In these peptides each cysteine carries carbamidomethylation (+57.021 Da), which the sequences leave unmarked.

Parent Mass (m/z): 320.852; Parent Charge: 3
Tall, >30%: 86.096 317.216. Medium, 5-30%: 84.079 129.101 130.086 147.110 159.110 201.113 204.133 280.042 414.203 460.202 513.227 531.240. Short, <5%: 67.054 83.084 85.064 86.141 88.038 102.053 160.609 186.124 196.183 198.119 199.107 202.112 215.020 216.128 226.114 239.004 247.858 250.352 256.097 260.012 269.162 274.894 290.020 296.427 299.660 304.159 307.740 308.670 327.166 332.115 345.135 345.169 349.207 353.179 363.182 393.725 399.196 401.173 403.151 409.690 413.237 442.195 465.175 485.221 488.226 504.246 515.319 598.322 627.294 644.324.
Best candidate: KSEDAILGK
Probability: 0.99
Modified residues: none; Formula: C41H73N11O15; Cleavages seen: 5 of 8; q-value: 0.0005; Protein match: Nitrous-oxide reductase (nosZ, I3R9L6); Measured neutral mass: 959.534 Da
Identified fragments: immonium K-NH3 = 84.079, immonium L/I = 86.096, immonium D = 88.038, immonium E = 102.053, y(1)-H2O+ = 129.101, y(1)-NH3+ = 130.086, y(1)+ = 147.110, y(2)-H2O+ = 186.124, b(2)-NH3+ = 199.107, y(2)+ = 204.133, y(3)+ = 317.216, b(3)-H2O+ = 327.166, int DAIL = 413.237, b(4)-H2O+ = 442.195, b(4)+ = 460.202, b(5)-H2O+ = 513.227, b(5)+ = 531.240, b(6)-NH3+ = 627.294, b(6)+ = 644.324

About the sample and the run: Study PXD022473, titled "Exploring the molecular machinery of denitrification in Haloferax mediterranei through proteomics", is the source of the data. Material from Haloferax mediterranei ATCC 33500 was analysed. Sample details: strain: R-4 (ATCC 33500); material: membrane fraction (detergent micelles); genotype: wild type; treatment: anaerobic with 50 mM nitrate (denitrifying); time: 6 days anaerobic incubation; medium: 20% salt water with 0.5% yeast extract; extract: Triton X-100 solubilised membrane proteins; method: reversed-phase peptide LC, positive ESI QTOF, Auto MS/MS. enzyme=trypsin. Ions fragmented via CID.